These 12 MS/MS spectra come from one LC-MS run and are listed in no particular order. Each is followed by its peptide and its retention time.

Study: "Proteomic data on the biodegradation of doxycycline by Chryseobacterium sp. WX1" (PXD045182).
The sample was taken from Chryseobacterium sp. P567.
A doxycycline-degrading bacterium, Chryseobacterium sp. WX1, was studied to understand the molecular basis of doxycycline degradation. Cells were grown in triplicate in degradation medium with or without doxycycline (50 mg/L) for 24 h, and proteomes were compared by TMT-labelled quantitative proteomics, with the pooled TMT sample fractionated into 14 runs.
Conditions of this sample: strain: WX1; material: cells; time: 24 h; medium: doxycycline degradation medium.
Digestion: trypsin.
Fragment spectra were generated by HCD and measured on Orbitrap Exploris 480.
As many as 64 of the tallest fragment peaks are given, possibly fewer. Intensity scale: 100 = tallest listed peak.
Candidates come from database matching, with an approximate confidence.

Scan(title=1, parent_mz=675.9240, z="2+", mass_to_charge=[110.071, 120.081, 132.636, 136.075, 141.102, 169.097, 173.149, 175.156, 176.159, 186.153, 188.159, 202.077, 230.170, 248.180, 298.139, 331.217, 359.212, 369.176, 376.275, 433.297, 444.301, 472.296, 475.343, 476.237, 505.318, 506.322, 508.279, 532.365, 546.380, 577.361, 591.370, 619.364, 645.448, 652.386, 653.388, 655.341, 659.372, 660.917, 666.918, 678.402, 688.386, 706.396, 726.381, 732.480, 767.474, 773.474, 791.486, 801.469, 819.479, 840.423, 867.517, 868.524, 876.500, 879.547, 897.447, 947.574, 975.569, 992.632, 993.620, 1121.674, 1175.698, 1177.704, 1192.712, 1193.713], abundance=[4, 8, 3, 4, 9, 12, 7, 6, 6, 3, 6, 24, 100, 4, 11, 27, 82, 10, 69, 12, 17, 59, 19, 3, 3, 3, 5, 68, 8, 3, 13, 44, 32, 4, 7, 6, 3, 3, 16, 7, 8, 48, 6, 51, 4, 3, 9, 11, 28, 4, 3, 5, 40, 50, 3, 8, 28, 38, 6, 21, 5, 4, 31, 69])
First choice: [TMT6plex]-ELFSLGVK[TMT6plex], 0.99
Fragment matches: imm. F 120.081 | whole tag 230.170 | a1 331.217 | b1 359.212 | y1 376.275 | a2 444.301 | b2 472.296 | y2 475.343 | y3 532.365 | a3 591.370 | b3 619.364 | y4 645.448 | parent-H2O(2+) 666.918 | a4 678.402 | b4-H2O 688.386 | b4 706.396 | y5 732.480 | a5 791.486 | b5-H2O 801.469 | b5 819.479 | b6 876.500 | y6 879.547 | a7 947.574 | b7 975.569 | y7 992.632
Eluted at 37.9 min

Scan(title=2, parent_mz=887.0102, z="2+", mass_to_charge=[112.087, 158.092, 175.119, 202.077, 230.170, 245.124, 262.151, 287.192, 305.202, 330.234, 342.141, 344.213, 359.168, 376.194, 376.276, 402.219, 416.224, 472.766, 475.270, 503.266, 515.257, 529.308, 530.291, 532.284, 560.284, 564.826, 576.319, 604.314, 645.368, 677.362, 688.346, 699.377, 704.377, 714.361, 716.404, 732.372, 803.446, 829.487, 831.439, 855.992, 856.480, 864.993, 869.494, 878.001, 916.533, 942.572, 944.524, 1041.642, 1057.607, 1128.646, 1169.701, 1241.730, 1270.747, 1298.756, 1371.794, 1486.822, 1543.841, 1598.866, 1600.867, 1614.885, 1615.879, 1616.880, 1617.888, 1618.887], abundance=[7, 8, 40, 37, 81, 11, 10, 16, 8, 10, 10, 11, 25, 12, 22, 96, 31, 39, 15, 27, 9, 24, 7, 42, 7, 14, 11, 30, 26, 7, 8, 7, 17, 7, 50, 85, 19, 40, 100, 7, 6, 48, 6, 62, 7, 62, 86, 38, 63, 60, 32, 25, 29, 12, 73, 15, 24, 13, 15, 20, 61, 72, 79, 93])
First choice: [TMT6plex]-GDTTQVLLAIGVNSR, 0.99
Fragment matches: imm. R-NH3 112.087 | y1-NH3 158.092 | y1 175.119 | whole tag 230.170 | y2-NH3 245.124 | y2 262.151 | b1 287.192 | y3-NH3 359.168 | y3 376.194 | b2 402.219 | b3 503.266 | y5-NH3 515.257 | y5 532.284 | a4 576.319 | b4 604.314 | y6 645.368 | y7-NH3 699.377 | a5 704.377 | b5-H2O 714.361 | y7 716.404 | b5 732.372 | a6 803.446 | y8 829.487 | b6 831.439 | parent-H2O(2+) 878.001 | a7 916.533 | y9 942.572 | b7 944.524 | y10 1041.642 | b8 1057.607 | b9 1128.646 | y11 1169.701 | b10 1241.730 | y12 1270.747 | b11 1298.756 | y13 1371.794 | y14 1486.822
Eluted at 37.5 min

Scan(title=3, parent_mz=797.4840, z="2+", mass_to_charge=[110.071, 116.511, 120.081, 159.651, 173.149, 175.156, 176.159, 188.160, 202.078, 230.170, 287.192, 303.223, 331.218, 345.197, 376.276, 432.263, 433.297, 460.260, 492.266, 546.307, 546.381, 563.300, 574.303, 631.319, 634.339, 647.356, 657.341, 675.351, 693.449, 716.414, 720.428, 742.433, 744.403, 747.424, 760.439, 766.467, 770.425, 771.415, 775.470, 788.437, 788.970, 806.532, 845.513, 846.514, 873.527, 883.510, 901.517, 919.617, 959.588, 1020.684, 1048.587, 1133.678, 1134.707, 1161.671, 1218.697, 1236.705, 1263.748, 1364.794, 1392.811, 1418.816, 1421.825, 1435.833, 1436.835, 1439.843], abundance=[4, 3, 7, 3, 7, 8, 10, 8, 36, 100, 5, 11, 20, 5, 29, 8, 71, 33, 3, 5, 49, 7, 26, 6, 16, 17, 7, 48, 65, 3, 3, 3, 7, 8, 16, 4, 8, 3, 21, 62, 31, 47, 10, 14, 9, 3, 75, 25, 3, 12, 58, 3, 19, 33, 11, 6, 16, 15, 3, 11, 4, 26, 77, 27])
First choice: [TMT6plex]-TENTLLFLGK[TMT6plex], 0.99
Fragment matches: imm. F 120.081 | whole tag 230.170 | a1 303.223 | b1 331.218 | y1 376.276 | a2 432.263 | y2 433.297 | b2 460.260 | a3 546.307 | y3 546.381 | b3 574.303 | a4 647.356 | b4-H2O 657.341 | b4 675.351 | y4 693.449 | a5 760.439 | b5-H2O 770.425 | b5-NH3 771.415 | b5 788.437 | parent-NH3(2+) 788.970 | y5 806.532 | a6 873.527 | b6-H2O 883.510 | b6 901.517 | y6 919.617 | b7 1048.587 | a8 1133.678 | y8 1134.707 | b8 1161.671 | b9 1218.697 | y9 1263.748
Eluted at 39.5 min

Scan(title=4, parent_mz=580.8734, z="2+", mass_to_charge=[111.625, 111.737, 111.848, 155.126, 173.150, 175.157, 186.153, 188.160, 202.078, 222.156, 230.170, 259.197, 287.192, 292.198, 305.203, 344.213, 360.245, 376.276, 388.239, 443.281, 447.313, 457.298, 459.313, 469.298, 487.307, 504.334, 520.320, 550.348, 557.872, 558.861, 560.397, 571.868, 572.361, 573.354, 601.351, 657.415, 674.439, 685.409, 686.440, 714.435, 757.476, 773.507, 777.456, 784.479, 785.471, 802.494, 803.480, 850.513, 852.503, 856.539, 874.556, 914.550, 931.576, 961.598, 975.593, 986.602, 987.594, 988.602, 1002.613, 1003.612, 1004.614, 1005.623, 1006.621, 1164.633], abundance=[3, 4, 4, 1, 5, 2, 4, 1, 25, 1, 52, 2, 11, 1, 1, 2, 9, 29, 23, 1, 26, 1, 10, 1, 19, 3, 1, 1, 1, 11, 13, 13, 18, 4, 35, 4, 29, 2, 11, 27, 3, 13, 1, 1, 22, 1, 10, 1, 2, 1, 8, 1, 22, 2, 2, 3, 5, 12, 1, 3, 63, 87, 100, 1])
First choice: [TMT6plex]-GTVNLAK[TMT6plex], 0.99
Fragment matches: whole tag 230.170 | a1 259.197 | b1 287.192 | a2 360.245 | y1 376.276 | b2 388.239 | y2 447.313 | a3 459.313 | b3-H2O 469.298 | b3 487.307 | y3 560.397 | parent-H2O(2+) 571.868 | parent-NH3(2+) 572.361 | a4 573.354 | b4 601.351 | y4-NH3 657.415 | y4 674.439 | a5 686.440 | b5 714.435 | a6 757.476 | y5 773.507 | b6 785.471 | y6-H2O 856.539 | y6 874.556
Eluted at 23.0 min

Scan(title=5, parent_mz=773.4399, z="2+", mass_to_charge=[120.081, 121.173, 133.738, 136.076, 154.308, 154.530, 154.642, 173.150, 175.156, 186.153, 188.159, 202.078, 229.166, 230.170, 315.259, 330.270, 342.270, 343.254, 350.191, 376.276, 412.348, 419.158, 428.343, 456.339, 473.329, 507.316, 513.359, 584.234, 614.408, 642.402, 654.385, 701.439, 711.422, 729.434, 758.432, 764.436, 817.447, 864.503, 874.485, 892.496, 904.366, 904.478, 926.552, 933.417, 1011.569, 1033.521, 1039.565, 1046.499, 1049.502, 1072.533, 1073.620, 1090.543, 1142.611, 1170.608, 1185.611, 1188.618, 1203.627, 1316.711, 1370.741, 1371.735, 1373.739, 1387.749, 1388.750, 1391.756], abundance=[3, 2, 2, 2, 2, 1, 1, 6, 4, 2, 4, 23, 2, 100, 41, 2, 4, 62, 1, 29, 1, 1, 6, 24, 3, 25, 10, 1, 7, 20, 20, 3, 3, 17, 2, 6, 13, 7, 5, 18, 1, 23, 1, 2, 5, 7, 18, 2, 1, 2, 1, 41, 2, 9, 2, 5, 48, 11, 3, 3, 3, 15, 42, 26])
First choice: [TMT6plex]-IIGESYFMK[TMT6plex], 0.99
Fragment matches: imm. F 120.081 | imm. Y 136.076 | whole tag 230.170 | a1 315.259 | b1 343.254 | y1 376.276 | a2 428.343 | b2 456.339 | y2 507.316 | b3 513.359 | a4 614.408 | b4 642.402 | y3 654.385 | a5 701.439 | b5-H2O 711.422 | b5 729.434 | parent-H2O(2+) 764.436 | y4 817.447 | a6 864.503 | b6-H2O 874.485 | b6 892.496 | y5 904.478 | a7 1011.569 | y6 1033.521 | b7 1039.565 | y7-H2O 1072.533 | y7 1090.543 | a8 1142.611 | b8 1170.608 | y8-H2O 1185.611 | y8 1203.627
Eluted at 38.1 min

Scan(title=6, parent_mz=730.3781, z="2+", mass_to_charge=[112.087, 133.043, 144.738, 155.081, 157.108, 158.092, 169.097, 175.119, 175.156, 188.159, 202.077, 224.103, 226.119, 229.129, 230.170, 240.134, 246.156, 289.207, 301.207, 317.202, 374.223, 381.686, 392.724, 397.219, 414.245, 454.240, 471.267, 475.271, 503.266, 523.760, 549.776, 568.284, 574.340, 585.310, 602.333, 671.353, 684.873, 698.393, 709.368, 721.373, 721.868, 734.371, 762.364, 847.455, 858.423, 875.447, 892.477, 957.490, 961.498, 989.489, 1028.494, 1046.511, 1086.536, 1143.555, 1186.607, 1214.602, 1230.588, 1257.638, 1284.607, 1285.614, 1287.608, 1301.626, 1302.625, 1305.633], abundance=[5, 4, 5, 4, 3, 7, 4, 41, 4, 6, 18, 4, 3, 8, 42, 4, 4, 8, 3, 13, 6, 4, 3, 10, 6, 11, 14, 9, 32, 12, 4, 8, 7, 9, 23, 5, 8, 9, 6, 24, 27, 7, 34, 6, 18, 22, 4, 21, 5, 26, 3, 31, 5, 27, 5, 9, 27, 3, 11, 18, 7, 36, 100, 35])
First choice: [TMT6plex]-SGEVC[Carbamidomethyl]LNGPAAR, 0.99
Fragment matches: imm. R-NH3 112.087 | imm. C(cam) 133.043 | internal GP 155.081 | y1-H2O 157.108 | y1-NH3 158.092 | internal PA 169.097 | y1 175.119 | internal GPA 226.119 | y2-NH3 229.129 | whole tag 230.170 | internal PAA 240.134 | y2 246.156 | a1 289.207 | b1 317.202 | b2 374.223 | y4-NH3 397.219 | y4 414.245 | y5-NH3 454.240 | y5 471.267 | a3 475.271 | b3 503.266 | y6-NH3 568.284 | a4 574.340 | y6 585.310 | b4 602.333 | y7 698.393 | parent-H2O(2+) 721.373 | parent-NH3(2+) 721.868 | a5 734.371 | b5 762.364 | a6 847.455 | y8 858.423 | b6 875.447 | y9 957.490 | a7 961.498 | b7 989.489 | b8-H2O 1028.494 | b8 1046.511 | y10 1086.536 | b9 1143.555 | a10 1186.607 | b10 1214.602
Eluted at 19.4 min

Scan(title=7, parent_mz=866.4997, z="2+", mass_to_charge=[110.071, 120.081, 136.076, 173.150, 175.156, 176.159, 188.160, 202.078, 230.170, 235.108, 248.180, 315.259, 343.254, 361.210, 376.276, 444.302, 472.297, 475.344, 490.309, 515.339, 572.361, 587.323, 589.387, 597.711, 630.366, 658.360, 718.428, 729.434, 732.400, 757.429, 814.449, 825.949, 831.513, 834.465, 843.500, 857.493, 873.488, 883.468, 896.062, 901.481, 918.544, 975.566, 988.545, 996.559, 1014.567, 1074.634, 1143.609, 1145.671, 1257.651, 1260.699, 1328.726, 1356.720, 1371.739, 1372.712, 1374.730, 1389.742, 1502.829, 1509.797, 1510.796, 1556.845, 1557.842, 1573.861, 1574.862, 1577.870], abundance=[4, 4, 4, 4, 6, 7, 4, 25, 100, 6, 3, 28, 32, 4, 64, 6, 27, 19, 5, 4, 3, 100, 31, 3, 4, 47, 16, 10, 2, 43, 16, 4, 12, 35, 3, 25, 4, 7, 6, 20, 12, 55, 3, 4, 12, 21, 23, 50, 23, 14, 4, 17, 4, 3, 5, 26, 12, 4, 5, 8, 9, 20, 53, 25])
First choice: [TMT6plex]-IEDAVGSLENVK[TMT6plex], 0.99
Fragment matches: whole tag 230.170 | a1 315.259 | b1 343.254 | y1 376.276 | a2 444.302 | b2 472.297 | y2 475.344 | y3-NH3 572.361 | b3 587.323 | y3 589.387 | a4 630.366 | b4 658.360 | y4 718.428 | a5 729.434 | b5 757.429 | b6 814.449 | y5 831.513 | parent-H2O(2+) 857.493 | a7 873.488 | b7-H2O 883.468 | b7 901.481 | y6 918.544 | y7 975.566 | b8-H2O 996.559 | b8 1014.567 | y8 1074.634 | b9 1143.609 | y9 1145.671 | b10 1257.651 | y10 1260.699 | a11 1328.726 | b11 1356.720 | y11-H2O 1371.739 | y11-NH3 1372.712 | y11 1389.742
Eluted at 35.0 min

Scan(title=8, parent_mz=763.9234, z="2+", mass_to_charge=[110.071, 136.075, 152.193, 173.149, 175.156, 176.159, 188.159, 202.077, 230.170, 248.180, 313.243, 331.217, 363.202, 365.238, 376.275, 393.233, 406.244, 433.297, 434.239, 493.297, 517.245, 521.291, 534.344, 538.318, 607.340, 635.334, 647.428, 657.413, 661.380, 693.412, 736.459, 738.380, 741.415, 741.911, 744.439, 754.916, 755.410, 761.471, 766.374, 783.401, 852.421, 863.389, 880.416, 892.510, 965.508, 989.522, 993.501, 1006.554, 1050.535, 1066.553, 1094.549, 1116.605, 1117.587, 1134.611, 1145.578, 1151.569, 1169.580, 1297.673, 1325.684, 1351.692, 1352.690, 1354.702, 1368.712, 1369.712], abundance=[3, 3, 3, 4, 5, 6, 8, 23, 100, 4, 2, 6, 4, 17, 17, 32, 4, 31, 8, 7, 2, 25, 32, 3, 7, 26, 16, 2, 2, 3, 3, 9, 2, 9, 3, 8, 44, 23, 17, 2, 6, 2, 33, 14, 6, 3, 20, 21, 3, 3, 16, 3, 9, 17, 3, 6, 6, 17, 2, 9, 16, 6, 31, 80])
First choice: [TMT6plex]-YQNMNLTGK[TMT6plex], 0.99
Fragment matches: imm. Y 136.075 | whole tag 230.170 | a1 365.238 | y1 376.275 | b1 393.233 | y2 433.297 | a2 493.297 | b2 521.291 | y3 534.344 | a3 607.340 | b3 635.334 | y4 647.428 | a4 738.380 | y5-NH3 744.439 | parent-H2O(2+) 754.916 | parent-NH3(2+) 755.410 | y5 761.471 | b4 766.374 | a5 852.421 | b5-NH3 863.389 | b5 880.416 | y6 892.510 | a6 965.508 | y7-NH3 989.522 | b6 993.501 | y7 1006.554 | a7 1066.553 | b7 1094.549 | y8-H2O 1116.605 | y8-NH3 1117.587 | y8 1134.611 | b8 1151.569
Eluted at 26.9 min

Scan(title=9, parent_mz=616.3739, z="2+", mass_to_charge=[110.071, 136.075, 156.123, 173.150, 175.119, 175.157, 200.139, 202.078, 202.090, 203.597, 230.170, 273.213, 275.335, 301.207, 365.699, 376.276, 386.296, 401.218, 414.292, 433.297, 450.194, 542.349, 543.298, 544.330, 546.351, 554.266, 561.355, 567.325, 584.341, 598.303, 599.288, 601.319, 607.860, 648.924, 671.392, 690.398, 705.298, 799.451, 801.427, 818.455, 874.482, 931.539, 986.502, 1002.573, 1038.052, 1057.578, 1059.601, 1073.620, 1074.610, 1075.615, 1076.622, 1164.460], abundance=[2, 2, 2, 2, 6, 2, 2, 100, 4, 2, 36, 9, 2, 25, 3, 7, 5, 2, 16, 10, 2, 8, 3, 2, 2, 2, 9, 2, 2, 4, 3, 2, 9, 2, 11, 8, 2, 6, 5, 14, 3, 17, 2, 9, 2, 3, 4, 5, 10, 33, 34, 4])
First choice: [TMT6plex]-AIQEQGK[TMT6plex], 0.99
Fragment matches: whole tag 230.170 | a1 273.213 | b1 301.207 | y1 376.276 | a2 386.296 | y5-NH3(2+) 401.218 | b2 414.292 | y2 433.297 | b3 542.349 | y3-NH3 544.330 | y3 561.355 | parent-NH3(2+) 607.860 | b4 671.392 | y4 690.398 | b5 799.451 | y5-NH3 801.427 | y5 818.455 | y6 931.539
Eluted at 15.9 min

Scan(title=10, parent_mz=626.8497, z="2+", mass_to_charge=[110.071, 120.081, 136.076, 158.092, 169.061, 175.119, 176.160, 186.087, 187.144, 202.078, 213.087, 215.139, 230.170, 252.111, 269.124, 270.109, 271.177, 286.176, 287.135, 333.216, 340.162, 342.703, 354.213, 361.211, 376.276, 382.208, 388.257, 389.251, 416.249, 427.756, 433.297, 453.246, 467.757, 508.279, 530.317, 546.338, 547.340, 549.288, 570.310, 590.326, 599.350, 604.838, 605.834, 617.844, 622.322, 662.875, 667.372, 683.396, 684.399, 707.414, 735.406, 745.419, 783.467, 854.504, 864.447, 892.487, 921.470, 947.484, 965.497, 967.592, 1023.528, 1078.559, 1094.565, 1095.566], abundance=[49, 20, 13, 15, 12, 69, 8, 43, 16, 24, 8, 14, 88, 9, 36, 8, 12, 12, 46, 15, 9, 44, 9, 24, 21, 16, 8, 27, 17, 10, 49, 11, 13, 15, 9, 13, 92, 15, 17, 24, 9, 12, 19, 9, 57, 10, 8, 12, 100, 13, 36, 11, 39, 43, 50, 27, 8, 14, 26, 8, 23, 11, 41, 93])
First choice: [TMT6plex]-MFNIETLR, 0.99
Fragment matches: imm. F 120.081 | y1-NH3 158.092 | y1 175.119 | whole tag 230.170 | y2-NH3 271.177 | a1 333.216 | b1 361.211 | y3 389.251 | b2 508.279 | parent-H2O(2+) 617.844 | b3 622.322 | a4 707.414 | b4 735.406 | y6 745.419 | b5 864.447 | y7 892.487 | b6-H2O 947.484 | b6 965.497
Eluted at 36.0 min

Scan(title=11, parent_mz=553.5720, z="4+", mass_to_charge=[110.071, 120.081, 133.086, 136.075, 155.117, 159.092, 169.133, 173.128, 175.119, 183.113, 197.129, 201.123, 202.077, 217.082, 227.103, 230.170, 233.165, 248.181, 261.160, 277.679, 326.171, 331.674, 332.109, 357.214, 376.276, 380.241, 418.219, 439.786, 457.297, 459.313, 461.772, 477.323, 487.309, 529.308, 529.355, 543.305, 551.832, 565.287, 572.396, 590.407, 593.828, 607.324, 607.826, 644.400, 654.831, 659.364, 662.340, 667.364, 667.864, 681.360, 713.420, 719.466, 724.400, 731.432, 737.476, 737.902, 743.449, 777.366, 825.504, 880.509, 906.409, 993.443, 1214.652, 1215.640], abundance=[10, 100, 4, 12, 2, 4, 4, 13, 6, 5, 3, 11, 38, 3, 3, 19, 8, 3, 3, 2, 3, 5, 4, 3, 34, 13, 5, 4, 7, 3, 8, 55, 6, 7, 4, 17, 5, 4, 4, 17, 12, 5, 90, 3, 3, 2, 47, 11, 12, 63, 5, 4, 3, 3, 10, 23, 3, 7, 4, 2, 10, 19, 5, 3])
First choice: [TMT6plex]-K[TMT6plex]GDYYEFLFLTK[TMT6plex], 0.99
Fragment matches: imm. F 120.081 | imm. Y 136.075 | whole tag 230.170 | internal FL-CO 233.165 | internal FL 261.160 | y1 376.276 | b3(2+) 380.241 | y2-H2O 459.313 | b4(2+) 461.772 | y2 477.323 | b5(2+) 543.305 | y3-H2O 572.396 | y3 590.407 | b6(2+) 607.826 | b7(2+) 681.360 | y4-H2O 719.466 | y4 737.476 | b8(2+) 737.902 | b6 1214.652
Eluted at 42.1 min

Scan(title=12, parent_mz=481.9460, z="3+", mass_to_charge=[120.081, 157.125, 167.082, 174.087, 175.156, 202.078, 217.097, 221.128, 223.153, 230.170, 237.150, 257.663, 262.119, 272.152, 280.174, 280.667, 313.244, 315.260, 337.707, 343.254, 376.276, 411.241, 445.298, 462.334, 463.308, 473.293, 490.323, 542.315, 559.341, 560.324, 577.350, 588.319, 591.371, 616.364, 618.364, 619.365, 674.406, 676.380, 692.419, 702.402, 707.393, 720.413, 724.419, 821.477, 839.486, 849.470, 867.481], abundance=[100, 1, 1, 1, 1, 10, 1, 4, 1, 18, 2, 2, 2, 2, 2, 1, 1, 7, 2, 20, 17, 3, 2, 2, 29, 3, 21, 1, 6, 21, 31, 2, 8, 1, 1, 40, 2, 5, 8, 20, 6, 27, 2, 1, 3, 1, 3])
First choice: [TMT6plex]-IFETFNSK[TMT6plex], 0.99
Fragment matches: imm. F 120.081 | y2-H2O(2+) 223.153 | whole tag 230.170 | internal FN 262.119 | y3-H2O(2+) 280.174 | y3-NH3(2+) 280.667 | a1 315.260 | b1 343.254 | y1 376.276 | y2-H2O 445.298 | y2 463.308 | b2 490.323 | y3-H2O 559.341 | y3-NH3 560.324 | y3 577.350 | a3 591.371 | b3 619.365 | a4 692.419 | b4-H2O 702.402 | y4-NH3 707.393 | b4 720.413 | y4 724.419 | a5 839.486 | b5-H2O 849.470 | b5 867.481
Eluted at 35.4 min